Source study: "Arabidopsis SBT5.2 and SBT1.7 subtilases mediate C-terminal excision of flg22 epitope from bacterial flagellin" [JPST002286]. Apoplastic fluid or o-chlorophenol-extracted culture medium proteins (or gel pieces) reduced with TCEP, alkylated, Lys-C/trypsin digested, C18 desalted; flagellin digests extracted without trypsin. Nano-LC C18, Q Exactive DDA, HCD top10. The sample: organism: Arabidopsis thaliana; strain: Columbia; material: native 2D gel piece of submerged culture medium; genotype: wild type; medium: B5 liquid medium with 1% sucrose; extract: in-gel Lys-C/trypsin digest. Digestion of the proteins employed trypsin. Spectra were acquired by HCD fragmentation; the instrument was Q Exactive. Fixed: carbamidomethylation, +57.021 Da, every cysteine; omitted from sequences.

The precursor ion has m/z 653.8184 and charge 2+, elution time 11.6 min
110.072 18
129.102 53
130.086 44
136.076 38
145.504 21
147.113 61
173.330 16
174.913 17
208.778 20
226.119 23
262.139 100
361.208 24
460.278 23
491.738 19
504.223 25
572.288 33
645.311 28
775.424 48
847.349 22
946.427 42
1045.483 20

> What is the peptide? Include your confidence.
YGSSHTVDVVDK (confident)

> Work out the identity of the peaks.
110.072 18 Imm-H
129.102 53 y1-H2O
130.086 44 y1-NH3
136.076 38 Imm-Y
145.504 21 ?
147.113 61 y1
173.330 16 ?
174.913 17 ?
208.778 20 ?
226.119 23 ?
262.139 100 y2
361.208 24 y3
460.278 23 y4
491.738 19 y9-NH3(2+)
504.223 25 ?
572.288 33 y11(2+)
645.311 28 precursor-NH3(2+)
775.424 48 y7
847.349 22 b8
946.427 42 b9
1045.483 20 b10

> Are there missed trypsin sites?
Missed cleavages: none.

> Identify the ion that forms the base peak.
Peak m/z 262.139 -> y2: the last 2 residues (DK), charge 1+.

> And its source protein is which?
Uclacyanin-2 (At2g44790, O80517, Arabidopsis thaliana), residues 61 to 72 (other genes whose proteins hold it: 2).

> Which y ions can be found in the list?
y1, y2, y3, y4, y7 and y11.